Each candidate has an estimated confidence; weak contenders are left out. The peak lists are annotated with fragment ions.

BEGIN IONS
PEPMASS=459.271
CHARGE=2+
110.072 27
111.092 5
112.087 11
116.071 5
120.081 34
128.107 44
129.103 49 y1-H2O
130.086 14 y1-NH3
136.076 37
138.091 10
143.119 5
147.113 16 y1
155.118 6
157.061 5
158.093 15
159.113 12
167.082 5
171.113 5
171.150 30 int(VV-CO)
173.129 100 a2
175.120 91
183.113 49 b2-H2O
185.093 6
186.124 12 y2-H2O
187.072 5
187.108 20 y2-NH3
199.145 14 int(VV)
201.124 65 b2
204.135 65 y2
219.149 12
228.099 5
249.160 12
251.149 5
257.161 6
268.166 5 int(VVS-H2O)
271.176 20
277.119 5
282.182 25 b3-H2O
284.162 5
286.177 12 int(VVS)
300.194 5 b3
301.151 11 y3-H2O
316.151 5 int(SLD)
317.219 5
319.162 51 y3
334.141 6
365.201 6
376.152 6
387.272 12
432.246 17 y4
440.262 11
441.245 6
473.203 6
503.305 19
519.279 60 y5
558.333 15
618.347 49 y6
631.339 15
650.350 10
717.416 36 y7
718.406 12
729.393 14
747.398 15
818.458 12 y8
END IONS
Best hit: VTVVSLDGK
Assignment confidence: 99%
Elemental formula: C40H72N10O14
Calculated mass: 916.5229 Da
Explained intensity: 57%
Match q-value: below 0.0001
Protein: Porphobilinogen deaminase (pda-1, Q6MW51)
Position in protein: 274-282
Precursor neutral mass: 916.527 Da
Residues whose order the peaks leave open: none

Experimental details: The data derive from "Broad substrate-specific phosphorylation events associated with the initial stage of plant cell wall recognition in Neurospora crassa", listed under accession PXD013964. The specimen is from Neurospora crassa. The sample: strain: FGSC 2489; genotype: wild type; medium: Vogel's salts, pre-grown on 2% sucrose; treatment: cellobiose; dose: 0.5%; time: 2 minute. enzyme=trypsin. Mass spectrometer: Q Exactive.